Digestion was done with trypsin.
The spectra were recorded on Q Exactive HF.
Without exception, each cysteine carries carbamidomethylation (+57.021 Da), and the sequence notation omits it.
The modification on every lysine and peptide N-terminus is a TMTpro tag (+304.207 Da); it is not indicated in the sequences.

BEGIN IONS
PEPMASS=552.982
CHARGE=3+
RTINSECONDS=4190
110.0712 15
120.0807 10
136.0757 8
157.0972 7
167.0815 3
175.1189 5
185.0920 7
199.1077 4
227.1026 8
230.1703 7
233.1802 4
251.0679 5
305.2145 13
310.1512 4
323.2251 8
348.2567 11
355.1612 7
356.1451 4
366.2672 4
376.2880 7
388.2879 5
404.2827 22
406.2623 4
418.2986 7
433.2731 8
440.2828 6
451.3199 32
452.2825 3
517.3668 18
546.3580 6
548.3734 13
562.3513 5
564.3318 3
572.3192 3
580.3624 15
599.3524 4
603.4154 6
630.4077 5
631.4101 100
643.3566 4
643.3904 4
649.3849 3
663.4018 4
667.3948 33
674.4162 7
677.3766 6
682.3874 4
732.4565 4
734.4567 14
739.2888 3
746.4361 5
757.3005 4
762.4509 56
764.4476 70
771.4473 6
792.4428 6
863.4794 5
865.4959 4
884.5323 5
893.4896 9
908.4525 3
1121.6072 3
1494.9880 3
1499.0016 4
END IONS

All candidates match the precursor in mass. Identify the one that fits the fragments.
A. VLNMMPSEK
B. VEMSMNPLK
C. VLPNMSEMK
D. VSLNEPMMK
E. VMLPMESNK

VLNMMPSEK, choice A.

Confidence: 0.99
Assigned peaks:
y1 451.3199
y2 580.3624
y3 667.3948
y4 764.4476
b1 404.2827
b2 517.3668
b3 631.4101
b4 762.4509
b5 893.4896
y2-H2O 562.3513
y3-H2O 649.3849
y4-H2O 746.4361
a1 376.2880
a3 603.4154
a4 734.4567
a5 865.4959
int PS-CO 157.0972
int PS-H2O 167.0815
int PS 185.0920
tag ion 305.2145